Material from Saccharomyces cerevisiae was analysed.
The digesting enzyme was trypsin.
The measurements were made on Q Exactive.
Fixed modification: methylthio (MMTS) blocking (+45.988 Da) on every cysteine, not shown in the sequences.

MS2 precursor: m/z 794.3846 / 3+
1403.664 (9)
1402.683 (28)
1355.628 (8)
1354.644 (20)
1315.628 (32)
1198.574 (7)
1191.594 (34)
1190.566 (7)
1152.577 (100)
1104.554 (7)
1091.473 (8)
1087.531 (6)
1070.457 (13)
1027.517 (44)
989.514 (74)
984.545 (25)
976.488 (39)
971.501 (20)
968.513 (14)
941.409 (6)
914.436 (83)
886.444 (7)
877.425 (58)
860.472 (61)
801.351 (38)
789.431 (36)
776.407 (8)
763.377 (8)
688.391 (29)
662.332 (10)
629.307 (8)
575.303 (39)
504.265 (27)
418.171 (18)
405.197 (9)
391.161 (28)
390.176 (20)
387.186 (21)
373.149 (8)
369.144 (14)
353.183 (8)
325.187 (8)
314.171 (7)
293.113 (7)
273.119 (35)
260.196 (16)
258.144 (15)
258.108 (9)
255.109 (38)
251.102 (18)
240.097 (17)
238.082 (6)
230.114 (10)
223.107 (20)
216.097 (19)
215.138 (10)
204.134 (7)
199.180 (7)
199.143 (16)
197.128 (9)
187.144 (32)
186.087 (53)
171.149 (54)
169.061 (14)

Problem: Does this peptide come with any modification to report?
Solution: No modification to report.

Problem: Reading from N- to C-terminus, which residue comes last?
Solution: K, lysine.

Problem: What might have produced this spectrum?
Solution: GDLHYTNIIYSQVNTSAVEEK 0.90

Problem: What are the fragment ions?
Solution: b8 at 914.436, y8 at 877.425, b9 at 1027.517, y9 at 976.488, y5 at 575.303, b7 at 801.351, y4 at 504.265, y3-H2O at 387.186, y12 at 1354.644, a3 at 258.144, y6 at 662.332, y3 at 405.197, y7 at 763.377, a8 at 886.444, y10 at 1104.554, y10-NH3 at 1087.531

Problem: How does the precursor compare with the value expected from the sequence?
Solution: Theoretical m/z 794.3922; mass error -9.5 ppm.

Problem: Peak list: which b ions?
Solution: b7, b8 and b9.